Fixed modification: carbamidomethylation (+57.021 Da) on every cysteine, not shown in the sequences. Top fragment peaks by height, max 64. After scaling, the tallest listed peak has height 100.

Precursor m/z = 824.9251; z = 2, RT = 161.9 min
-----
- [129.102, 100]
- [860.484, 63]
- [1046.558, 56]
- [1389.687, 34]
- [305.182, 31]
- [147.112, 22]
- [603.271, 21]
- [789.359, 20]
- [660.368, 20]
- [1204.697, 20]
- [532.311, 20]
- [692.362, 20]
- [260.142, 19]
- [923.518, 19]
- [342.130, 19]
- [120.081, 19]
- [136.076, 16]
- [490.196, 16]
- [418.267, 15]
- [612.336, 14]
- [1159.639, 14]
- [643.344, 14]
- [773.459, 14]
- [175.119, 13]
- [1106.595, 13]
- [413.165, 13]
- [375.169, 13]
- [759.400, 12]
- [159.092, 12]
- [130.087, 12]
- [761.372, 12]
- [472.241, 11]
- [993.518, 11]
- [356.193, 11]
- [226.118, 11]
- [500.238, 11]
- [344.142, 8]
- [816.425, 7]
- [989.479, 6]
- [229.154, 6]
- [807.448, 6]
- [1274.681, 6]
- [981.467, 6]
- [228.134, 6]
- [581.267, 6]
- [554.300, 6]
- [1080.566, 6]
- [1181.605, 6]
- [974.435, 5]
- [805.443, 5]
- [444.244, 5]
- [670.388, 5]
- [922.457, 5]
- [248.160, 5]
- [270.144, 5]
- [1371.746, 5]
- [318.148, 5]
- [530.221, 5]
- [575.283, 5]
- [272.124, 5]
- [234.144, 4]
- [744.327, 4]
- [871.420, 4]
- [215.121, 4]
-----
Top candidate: MKDDLWSIQNLGTK
Match confidence: very high
Molecular formula: C72H117N19O23S
Calculated mass: 1647.8290 Da
Mass error: +4.0 ppm
Matched intensity: 62%
Measured neutral mass: 1647.836 Da
Fragment annotation:
-----
- [129.102, 100] (y1-H2O)
- [860.484, 63] (y8)
- [1046.558, 56] (y9)
- [1389.687, 34] (y12)
- [305.182, 31] (y3)
- [147.112, 22] (y1)
- [603.271, 21] (n/a)
- [789.359, 20] (b6)
- [660.368, 20] (y6)
- [1204.697, 20] (n/a)
- [532.311, 20] (y5)
- [692.362, 20] (n/a)
- [260.142, 19] (b2)
- [923.518, 19] (n/a)
- [342.130, 19] (n/a)
- [120.081, 19] (n/a)
- [136.076, 16] (n/a)
- [490.196, 16] (b4)
- [418.267, 15] (y4)
- [612.336, 14] (n/a)
- [1159.639, 14] (y10)
- [643.344, 14] (y6-NH3)
- [773.459, 14] (y7)
- [175.119, 13] (n/a)
- [1106.595, 13] (n/a)
- [413.165, 13] (n/a)
- [375.169, 13] (b3)
- [759.400, 12] (y13^2)
- [159.092, 12] (imm(W))
- [130.087, 12] (y1-NH3)
- [761.372, 12] (n/a)
- [472.241, 11] (KDDL internal)
- [993.518, 11] (n/a)
- [356.193, 11] (IQN internal)
- [226.118, 11] (n/a)
- [500.238, 11] (n/a)
- [344.142, 8] (DDL internal)
- [816.425, 7] (n/a)
- [989.479, 6] (b8)
- [229.154, 6] (n/a)
- [807.448, 6] (n/a)
- [1274.681, 6] (y11)
- [981.467, 6] (n/a)
- [228.134, 6] (NL internal)
- [581.267, 6] (n/a)
- [554.300, 6] (n/a)
- [1080.566, 6] (n/a)
- [1181.605, 6] (n/a)
- [974.435, 5] (n/a)
- [805.443, 5] (n/a)
- [444.244, 5] (n/a)
- [670.388, 5] (n/a)
- [922.457, 5] (n/a)
- [248.160, 5] (y2)
- [270.144, 5] (n/a)
- [1371.746, 5] (n/a)
- [318.148, 5] (n/a)
- [530.221, 5] (DDLW internal)
- [575.283, 5] (n/a)
- [272.124, 5] (n/a)
- [234.144, 4] (n/a)
- [744.327, 4] (n/a)
- [871.420, 4] (n/a)
- [215.121, 4] (n/a)
-----

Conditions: The sample is from Homo sapiens. Sample conditions: material: peripheral blood mononuclear cell nuclear extract; treatment: none (nuclear proteome); extract: nuclear extract, FASP digest; method: label-free, UPS2 spike-in. Method used for fragmentation: HCD.